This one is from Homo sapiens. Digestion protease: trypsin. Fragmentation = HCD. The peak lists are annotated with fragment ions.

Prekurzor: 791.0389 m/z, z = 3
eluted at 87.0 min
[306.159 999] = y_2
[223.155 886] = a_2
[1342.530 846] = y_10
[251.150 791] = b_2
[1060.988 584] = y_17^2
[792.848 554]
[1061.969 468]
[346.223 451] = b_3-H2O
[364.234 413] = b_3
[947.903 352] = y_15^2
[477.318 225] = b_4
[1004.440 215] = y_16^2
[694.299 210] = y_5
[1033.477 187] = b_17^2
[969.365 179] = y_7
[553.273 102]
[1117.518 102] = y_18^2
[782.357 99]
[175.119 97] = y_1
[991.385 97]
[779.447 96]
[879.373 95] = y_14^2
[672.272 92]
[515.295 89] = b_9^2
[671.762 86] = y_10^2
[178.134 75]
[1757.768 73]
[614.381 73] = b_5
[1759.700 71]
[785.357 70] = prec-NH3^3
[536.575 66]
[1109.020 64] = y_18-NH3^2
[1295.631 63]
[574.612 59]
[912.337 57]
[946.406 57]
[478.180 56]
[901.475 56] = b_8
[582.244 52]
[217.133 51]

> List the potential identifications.
HILIHTGEKPFEC(+57.02)DIC(+57.02)DMR
Conf.: 99%

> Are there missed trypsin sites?
No missed sites.